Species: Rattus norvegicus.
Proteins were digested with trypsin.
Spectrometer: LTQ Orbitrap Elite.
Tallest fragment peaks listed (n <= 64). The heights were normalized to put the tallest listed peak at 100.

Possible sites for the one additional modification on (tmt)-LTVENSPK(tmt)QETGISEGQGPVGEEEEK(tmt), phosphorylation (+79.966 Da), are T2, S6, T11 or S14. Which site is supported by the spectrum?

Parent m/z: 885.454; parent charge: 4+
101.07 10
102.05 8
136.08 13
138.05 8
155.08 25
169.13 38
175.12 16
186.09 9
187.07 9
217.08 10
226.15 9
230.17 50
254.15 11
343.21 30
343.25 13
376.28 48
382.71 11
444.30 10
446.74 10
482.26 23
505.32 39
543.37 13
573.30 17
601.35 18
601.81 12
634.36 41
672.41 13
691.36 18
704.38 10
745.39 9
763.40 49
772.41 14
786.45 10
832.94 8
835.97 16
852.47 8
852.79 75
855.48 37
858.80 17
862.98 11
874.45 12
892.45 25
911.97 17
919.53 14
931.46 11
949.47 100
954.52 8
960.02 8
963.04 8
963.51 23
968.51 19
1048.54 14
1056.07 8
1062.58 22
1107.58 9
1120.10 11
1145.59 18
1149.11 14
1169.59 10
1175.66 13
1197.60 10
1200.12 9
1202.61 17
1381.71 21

The modification is on S6: (tmt)-LTVENS(ph)PK(tmt)QETGISEGQGPVGEEEEK(tmt). b(2) at 444.30, b(3) at 543.37 and b(4) at 672.41: consistent with S6, not with T2. Evidence: b(8)(2+) at 704.38 and b(10)(2+) at 832.94. Fits S6. Does not fit T11. The evidence from b(8)(2+) at 704.38, b(12)(2+) at 911.97 and b(13)(2+) at 968.51 fits S6 and not S14.

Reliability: confident, 99%
Annotation:
| m/z | ion |
|---|---|
| 101.07 | imm. Q |
| 102.05 | imm. E |
| 155.08 | int. GP |
| 186.09 | int. GQ |
| 187.07 | int. EG |
| 217.08 | int. SE |
| 230.17 | whole tag |
| 254.15 | int. GPV |
| 343.25 | b(1) |
| 376.28 | y(1) |
| 444.30 | b(2) |
| 505.32 | y(2) |
| 543.37 | b(3) |
| 573.30 | y(8)(2+) |
| 601.81 | y(9)(2+) |
| 634.36 | y(3) |
| 672.41 | b(4) |
| 704.38 | b(8)(2+) |
| 745.39 | y(4)-H2O |
| 763.40 | y(4) |
| 786.45 | b(5) |
| 832.94 | b(10)(2+) |
| 855.48 | b(6)-H3PO4 |
| 862.98 | b(12)-H3PO4(2+) |
| 892.45 | y(5) |
| 911.97 | b(12)(2+) |
| 919.53 | b(13)-H3PO4(2+) |
| 931.46 | y(6)-H2O |
| 949.47 | y(6) |
| 963.04 | b(14)-H3PO4(2+) |
| 968.51 | b(13)(2+) |
| 1048.54 | y(7) |
| 1056.07 | b(16)-H3PO4(2+) |
| 1120.10 | b(17)-H3PO4(2+) |
| 1145.59 | y(8) |
| 1197.60 | b(18)(2+) |
| 1202.61 | y(9) |